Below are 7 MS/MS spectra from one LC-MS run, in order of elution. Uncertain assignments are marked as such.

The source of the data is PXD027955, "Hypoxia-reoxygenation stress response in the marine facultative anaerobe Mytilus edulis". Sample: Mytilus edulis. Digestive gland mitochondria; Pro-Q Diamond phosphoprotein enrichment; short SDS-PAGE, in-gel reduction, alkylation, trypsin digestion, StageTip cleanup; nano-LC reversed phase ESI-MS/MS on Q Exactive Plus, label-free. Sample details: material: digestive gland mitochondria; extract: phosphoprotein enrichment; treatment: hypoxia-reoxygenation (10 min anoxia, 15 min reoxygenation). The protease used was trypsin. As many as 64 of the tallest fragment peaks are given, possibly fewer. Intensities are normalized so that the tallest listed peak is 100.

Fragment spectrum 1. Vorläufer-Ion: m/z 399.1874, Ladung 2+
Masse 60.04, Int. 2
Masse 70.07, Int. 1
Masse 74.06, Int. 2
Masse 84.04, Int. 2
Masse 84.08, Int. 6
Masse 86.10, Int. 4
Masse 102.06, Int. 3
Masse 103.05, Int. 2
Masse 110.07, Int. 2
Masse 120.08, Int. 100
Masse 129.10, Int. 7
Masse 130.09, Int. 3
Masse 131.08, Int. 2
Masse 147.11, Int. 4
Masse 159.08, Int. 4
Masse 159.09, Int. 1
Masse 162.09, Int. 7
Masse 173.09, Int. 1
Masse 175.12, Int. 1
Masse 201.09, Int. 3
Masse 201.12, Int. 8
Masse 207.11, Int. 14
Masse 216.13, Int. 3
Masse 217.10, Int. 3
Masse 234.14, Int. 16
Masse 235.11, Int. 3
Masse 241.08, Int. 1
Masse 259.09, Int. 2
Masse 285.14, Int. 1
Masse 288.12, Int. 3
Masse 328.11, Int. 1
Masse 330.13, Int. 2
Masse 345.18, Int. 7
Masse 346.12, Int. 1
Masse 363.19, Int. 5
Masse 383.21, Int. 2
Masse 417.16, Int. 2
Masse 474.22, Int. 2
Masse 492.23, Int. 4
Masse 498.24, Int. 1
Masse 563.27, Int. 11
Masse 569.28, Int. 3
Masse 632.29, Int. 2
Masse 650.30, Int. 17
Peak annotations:
147.11  y1 +K
234.14  y2 +S
363.19  y3 +E
492.23  y4 +E
563.27  y5 +A
650.30  y6 +S
235.11  b2 +FS
129.10  y1-H2O
130.09  y1-NH3
216.13  y2-H2O
345.18  y3-H2O
474.22  y4-H2O
632.29  y6-H2O
217.10  b2-H2O
207.11  a2
131.08  int SA-CO
159.08  int SA
173.09  int AE-CO
201.09  int AE
241.08  int EE-H2O
259.09  int EE
288.12  int SAE
328.11  int EES-H2O
330.13  int AEE
346.12  int EES
417.16  int SAEE
60.04  imm. S
84.04  imm. E-H2O
84.08  imm. K-NH3
102.06  imm. E
120.08  imm. F
Best candidate: FSAEESK
Assignment confidence: 95%
Modifications: none; Elemental formula: C34H52N8O14; Explained intensity: 87%; Cleavages seen: 6 of 6; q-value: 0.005

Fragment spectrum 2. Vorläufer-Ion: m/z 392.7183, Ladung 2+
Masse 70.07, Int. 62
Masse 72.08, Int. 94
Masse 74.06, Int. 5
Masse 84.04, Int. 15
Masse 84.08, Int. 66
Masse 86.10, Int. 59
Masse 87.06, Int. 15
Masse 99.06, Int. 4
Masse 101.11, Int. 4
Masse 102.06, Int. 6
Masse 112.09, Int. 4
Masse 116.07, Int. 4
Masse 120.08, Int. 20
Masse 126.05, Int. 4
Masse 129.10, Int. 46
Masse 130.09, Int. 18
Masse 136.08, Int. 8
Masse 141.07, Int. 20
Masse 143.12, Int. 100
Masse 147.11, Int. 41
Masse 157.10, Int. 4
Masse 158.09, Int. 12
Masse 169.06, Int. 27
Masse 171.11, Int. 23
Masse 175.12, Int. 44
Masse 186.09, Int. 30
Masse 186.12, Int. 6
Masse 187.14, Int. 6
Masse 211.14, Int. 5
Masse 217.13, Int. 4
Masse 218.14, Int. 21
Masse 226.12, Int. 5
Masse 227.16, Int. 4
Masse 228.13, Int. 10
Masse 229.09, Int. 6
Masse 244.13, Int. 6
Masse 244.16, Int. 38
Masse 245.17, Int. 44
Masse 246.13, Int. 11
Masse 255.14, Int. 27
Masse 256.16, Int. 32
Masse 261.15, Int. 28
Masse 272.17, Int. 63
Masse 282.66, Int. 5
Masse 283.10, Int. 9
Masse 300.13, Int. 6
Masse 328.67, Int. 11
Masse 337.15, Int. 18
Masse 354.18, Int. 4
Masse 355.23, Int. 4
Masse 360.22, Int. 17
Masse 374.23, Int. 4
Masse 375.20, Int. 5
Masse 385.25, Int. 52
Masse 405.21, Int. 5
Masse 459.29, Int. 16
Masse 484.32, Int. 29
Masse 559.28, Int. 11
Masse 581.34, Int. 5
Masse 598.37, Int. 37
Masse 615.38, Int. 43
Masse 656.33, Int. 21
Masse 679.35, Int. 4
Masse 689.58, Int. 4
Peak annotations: no ion series assigned
Best candidate: unidentified

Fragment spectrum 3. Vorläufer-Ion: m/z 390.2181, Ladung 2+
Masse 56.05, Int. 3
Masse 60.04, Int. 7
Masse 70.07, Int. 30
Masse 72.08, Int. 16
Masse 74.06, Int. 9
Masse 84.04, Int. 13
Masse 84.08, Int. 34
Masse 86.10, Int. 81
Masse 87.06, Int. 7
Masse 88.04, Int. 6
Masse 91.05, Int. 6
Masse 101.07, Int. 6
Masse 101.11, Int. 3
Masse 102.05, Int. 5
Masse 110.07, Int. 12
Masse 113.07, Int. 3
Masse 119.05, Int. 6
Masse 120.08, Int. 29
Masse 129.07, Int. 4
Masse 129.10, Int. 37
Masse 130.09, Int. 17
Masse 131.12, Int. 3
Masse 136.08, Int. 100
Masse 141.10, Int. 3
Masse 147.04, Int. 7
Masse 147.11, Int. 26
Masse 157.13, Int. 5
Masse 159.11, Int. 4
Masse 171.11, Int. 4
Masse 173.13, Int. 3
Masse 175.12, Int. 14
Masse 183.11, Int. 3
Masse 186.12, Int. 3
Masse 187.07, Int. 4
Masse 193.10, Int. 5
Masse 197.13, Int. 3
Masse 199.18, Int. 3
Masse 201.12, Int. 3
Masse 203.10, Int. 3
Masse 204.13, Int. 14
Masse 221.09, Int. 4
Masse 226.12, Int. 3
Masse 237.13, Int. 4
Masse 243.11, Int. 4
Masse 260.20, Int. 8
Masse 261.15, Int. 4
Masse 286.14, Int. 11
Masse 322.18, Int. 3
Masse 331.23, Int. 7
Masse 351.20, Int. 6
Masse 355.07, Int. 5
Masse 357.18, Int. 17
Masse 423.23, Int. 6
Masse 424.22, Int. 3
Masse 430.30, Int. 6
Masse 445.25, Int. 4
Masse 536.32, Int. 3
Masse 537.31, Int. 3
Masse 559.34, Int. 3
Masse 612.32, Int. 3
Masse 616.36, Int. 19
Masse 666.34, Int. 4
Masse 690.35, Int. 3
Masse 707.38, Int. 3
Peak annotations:
147.11  y1 +K
260.20  y2 +I
331.23  y3 +A
430.30  y4 +V
559.34  y5 +E
616.36  y6 +G
221.09  b2 +YG
129.10  y1-H2O
130.09  y1-NH3
193.10  a2
171.11  int VA
187.07  int GE
286.14  int GEV
357.18  int GEVA
72.08  imm. V
84.04  imm. E-H2O
84.08  imm. K-NH3
86.10  imm. L/I
101.11  imm. K
102.05  imm. E
136.08  imm. Y
Best candidate: YGEVAIK
Assignment confidence: 95%
Modifications: none; Elemental formula: C36H58N8O11; Explained intensity: 62%; Cleavages seen: 6 of 6; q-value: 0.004

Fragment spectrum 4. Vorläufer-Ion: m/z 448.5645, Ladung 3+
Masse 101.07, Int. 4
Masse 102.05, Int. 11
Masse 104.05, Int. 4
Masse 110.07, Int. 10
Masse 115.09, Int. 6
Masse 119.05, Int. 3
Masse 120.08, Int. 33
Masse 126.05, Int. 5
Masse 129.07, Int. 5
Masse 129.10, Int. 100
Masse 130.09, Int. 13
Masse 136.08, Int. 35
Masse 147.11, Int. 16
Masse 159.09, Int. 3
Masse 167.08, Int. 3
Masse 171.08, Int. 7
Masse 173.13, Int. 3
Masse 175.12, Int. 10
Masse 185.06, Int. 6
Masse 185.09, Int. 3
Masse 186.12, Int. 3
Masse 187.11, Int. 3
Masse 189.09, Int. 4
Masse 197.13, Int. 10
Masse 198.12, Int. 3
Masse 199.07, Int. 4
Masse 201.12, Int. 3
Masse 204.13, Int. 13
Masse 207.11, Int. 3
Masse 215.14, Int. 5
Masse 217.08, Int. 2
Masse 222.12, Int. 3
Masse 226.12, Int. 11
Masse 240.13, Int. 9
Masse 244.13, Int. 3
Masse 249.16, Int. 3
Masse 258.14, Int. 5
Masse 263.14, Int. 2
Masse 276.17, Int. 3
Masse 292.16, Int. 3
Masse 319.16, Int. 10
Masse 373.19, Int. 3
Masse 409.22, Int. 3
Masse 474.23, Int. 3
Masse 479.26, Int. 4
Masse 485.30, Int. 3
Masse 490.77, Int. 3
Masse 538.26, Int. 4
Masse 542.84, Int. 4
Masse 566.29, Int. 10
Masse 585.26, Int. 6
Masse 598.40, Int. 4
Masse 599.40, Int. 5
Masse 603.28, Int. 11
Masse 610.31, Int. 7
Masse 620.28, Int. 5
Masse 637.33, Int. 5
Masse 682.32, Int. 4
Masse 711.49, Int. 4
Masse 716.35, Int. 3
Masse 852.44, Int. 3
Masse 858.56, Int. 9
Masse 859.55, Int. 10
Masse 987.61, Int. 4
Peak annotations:
147.11  y1 +K
204.13  y2 +G
319.16  y3 +D
610.31  y5 +YK
852.44  y7 +EI
490.77  y8^2+ +K
217.08  b2 +ES
129.10  y1-H2O
130.09  y1-NH3
186.12  y2-H2O
187.11  y2-NH3
199.07  b2-H2O
474.23  b4-H2O
603.28  b5-H2O
716.35  b6-H2O
102.05  a1
189.09  a2
120.08  imm. F
136.08  imm. Y
Best candidate: ESFKEIYKDGK
Assignment confidence: 99%
Modifications: none; Elemental formula: C61H94N14O20; Explained intensity: 55%; Cleavages seen: 7 of 10; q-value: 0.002

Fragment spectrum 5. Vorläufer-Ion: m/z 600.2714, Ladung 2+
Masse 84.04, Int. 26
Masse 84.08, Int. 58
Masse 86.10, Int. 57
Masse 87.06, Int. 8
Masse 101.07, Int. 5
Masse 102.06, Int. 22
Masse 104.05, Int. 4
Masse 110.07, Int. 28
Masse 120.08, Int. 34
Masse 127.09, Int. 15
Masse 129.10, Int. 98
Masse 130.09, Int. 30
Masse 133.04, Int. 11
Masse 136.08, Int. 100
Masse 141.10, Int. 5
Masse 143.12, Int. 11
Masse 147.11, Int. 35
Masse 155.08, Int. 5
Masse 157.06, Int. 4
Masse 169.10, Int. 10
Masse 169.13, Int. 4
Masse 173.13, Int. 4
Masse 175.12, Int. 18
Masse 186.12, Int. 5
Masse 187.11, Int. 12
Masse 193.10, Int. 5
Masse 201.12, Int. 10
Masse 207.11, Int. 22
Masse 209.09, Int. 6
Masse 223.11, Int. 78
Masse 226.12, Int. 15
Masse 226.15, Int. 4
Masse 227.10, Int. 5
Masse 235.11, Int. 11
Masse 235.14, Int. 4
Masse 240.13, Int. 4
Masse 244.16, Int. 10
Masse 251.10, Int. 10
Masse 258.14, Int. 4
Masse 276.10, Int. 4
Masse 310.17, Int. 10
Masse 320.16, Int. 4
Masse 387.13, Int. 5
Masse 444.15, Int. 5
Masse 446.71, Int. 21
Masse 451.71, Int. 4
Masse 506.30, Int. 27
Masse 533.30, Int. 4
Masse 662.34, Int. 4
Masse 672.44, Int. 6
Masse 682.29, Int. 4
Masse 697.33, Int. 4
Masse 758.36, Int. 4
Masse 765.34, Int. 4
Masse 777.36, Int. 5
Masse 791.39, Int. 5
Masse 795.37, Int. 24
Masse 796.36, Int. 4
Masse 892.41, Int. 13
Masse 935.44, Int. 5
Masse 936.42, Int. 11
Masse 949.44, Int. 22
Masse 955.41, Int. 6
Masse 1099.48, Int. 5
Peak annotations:
147.11  y1 +K
795.37  y6
258.14  b2 +KE
777.36  b6
129.10  y1-H2O
130.09  y1-NH3
240.13  b2-H2O
84.04  imm. E-H2O
84.08  imm. K-NH3
102.06  imm. E
104.05  imm. M
Best candidate: KEM(ox)RSEM(ox)EK
Assignment confidence: 50%
Alternatives: other (confidence 50%)

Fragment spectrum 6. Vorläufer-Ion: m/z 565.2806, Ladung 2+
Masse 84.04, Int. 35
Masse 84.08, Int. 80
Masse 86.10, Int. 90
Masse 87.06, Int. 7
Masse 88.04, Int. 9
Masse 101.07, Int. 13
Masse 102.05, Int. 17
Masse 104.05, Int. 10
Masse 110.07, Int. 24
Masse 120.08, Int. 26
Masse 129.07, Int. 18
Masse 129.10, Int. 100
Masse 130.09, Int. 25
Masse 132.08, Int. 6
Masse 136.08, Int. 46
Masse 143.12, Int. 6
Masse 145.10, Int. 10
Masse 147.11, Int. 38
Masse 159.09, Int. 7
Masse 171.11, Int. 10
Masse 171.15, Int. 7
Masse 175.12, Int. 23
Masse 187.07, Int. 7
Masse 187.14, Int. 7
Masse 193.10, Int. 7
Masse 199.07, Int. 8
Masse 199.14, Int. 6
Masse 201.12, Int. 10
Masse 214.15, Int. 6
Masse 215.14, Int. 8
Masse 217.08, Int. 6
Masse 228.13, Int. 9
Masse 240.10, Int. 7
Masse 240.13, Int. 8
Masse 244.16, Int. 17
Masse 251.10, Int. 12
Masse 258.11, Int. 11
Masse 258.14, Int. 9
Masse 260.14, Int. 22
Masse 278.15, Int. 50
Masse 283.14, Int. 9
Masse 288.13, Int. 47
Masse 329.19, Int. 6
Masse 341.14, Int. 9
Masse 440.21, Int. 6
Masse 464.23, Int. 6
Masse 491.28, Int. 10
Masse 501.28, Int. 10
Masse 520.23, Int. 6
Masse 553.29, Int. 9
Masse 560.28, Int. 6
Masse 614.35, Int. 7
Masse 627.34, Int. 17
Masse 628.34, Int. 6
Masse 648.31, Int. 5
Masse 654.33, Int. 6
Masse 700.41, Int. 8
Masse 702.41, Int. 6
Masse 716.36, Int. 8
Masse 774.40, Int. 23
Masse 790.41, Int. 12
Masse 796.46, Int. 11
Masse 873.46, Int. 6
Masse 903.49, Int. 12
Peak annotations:
147.11  y1 +K
560.28  y4 +YYS
716.36  y6 +VG
228.13  b2 +NL
129.10  y1-H2O
130.09  y1-NH3
87.06  a1
329.19  a3
84.04  imm. E-H2O
84.08  imm. K-NH3
86.10  imm. L/I
102.05  imm. E
136.08  imm. Y
Best candidate: NLEGVGYYSK
Assignment confidence: 35%
Alternatives: other (confidence 65%)
Looks chimeric with: GAEVC(cam)IATPGR (2+, m/z 565.79): b2 129.07, y1 175.12, b3 258.11, y5 501.28, y7 774.40, y8 873.46

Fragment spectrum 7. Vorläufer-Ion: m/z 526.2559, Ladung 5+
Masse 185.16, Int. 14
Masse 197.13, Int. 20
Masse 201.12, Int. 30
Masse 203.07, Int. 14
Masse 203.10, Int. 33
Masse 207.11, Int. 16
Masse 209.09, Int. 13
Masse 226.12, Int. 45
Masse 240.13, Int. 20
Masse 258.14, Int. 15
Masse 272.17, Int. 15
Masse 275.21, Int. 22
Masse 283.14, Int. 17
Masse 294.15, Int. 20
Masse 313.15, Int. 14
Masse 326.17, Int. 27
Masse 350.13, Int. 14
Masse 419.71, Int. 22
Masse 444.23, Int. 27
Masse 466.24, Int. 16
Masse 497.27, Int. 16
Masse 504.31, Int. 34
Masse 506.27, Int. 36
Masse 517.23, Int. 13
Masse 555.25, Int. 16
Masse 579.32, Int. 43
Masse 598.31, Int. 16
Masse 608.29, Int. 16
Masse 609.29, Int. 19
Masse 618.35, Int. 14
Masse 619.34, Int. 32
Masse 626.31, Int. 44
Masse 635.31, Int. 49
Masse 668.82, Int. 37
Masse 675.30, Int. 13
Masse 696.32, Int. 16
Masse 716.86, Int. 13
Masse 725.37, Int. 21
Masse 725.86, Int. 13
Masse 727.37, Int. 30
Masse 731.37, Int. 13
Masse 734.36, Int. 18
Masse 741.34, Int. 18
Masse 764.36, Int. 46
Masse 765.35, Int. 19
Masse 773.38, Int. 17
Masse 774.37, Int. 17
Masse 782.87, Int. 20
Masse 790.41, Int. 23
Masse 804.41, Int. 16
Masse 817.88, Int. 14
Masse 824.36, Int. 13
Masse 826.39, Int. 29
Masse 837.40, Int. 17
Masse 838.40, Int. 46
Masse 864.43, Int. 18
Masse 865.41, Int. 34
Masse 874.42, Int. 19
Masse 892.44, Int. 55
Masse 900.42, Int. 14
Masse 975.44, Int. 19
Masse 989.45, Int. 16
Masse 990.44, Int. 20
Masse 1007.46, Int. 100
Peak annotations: no ion series assigned
Best candidate: no peptide assigned